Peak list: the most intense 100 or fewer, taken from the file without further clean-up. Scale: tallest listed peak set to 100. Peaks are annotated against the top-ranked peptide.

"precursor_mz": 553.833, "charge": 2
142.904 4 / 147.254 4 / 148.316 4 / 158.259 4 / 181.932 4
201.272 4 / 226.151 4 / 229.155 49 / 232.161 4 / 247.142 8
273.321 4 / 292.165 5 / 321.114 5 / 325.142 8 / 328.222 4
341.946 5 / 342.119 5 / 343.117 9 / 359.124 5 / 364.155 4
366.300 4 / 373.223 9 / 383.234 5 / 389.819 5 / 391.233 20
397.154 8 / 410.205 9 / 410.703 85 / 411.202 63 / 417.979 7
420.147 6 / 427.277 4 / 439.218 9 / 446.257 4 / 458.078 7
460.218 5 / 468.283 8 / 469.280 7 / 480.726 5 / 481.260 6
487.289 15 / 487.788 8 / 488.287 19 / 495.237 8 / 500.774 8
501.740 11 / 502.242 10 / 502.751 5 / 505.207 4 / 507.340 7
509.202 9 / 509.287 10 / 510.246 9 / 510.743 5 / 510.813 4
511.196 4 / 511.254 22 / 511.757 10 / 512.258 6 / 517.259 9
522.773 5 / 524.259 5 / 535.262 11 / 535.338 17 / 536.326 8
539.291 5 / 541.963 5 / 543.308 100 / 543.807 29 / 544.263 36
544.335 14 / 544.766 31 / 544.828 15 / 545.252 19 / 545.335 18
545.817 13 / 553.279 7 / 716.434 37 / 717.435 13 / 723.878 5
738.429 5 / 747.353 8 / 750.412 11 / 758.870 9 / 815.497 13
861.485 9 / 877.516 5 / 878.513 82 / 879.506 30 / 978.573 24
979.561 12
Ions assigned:
229.155 y2
292.165 b2
328.222 y3
373.223 b3-H2O
391.233 b3
488.287 b4
544.828 p-H2O++
716.434 y6
717.435 y6 iso1
815.497 y7
861.485 b7-NH3
878.513 b7
978.573 y8
Matches:
  KYVPKYVPL (secure)
Modified residues: none | Molecular formula: C56H87N11O12 | Matched intensity: 25% | From protein: Lamina-associated polypeptide 2, isoforms beta/gamma (TMPO, P42167) | Neutral mass: 1105.651 Da | Stretches of unproven order: K5-Y6, P8-L9

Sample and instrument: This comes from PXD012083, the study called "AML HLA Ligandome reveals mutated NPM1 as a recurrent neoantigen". Sample source (organism): Homo sapiens. Sample details: material: peripheral blood mononuclear cells; clinical group: acute myeloid leukemia; extract: HLA-bound peptides (immunoprecipitation). Protease digestion: not performed. Fragmentation was done with CID.